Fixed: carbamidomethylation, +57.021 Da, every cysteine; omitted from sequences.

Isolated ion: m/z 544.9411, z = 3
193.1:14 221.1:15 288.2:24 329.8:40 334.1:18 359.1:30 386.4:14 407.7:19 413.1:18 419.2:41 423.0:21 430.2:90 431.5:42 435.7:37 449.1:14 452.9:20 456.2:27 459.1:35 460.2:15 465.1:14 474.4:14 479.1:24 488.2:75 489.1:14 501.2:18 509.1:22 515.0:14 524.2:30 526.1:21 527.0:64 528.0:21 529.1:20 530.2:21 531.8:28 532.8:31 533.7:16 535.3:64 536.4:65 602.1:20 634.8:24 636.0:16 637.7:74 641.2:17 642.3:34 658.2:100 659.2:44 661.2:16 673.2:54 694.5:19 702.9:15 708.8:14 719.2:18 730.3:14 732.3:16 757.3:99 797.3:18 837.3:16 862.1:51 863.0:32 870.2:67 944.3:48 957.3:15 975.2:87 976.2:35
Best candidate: ATDSEATDAILDAALR, 0.90
Modifications: none
Precursor error: +0.8 ppm
Bond coverage: 4 of 15
Residues the ladder does not order: A1-A9, L11-D12, A14-R16
Assignments:
- 359.1: y3
- 430.2: y4
- 431.5: b9^2+
- 479.1: y9^2+ or b10-18^2+
- 488.2: b10^2+
- 602.1: b12^2+
- 637.7: b13^2+
- 641.2: y6-17
- 658.2: y6
- 659.2: y6 13C
- 673.2: y13^2+ or b14^2+
- 862.1: b9
- 863.0: b9 13C
- 957.3: y9 or b10-18
- 975.2: b10
- 976.2: b10 13C

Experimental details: Sampled organism(s): Ceratopteris richardii. Conditions of this sample: run type: fraction series; material: frond extract; extract: native extract, size exclusion chromatography. Digested with trypsin. MS used: Orbitrap Fusion. Fragment m/z values are accurate only to about 0.5.